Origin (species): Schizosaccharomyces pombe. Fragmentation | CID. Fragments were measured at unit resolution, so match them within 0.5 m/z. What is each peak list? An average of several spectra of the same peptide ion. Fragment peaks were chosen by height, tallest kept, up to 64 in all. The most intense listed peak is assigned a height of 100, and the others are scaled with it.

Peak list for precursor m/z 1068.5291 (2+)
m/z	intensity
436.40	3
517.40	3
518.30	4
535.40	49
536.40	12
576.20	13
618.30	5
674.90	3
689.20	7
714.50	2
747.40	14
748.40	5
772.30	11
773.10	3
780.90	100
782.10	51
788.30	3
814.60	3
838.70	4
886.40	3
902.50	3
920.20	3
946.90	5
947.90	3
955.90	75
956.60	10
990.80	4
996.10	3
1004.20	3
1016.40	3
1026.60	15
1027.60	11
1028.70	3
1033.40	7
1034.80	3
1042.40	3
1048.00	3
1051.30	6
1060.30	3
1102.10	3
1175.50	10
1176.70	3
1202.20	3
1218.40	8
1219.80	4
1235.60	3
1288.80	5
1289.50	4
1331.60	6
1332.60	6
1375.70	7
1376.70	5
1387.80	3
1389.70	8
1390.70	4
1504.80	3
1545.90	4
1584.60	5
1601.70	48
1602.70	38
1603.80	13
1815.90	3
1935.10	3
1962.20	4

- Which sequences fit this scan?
  Q[Gln->pyro-Glu]DAYDLVLGQFRPDVNFR, probability 99%

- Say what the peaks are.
  535.40,y4
747.40,y6
1235.60,y10
618.30,y10++
674.90,y11++
780.90,y13++
838.70,y14++
920.20,y15++
955.90,y16++
576.20,b5
689.20,b6
788.30,b7
1389.70,b12
1601.70,b14
518.30,y4-NH3
886.40,y7-NH3
1331.60,y11-NH3
772.30,y13-H2O++ or y13-NH3++
536.40,y4 M+1
748.40,y6 M+1
1332.60,y11-NH3 M+1
1390.70,b12 M+1
1602.70,b14 M+1

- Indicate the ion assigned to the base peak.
  That's y13++ at m/z 780.90, in other words the last 13 residues (LVLGQFRPDVNFR), charge 2+.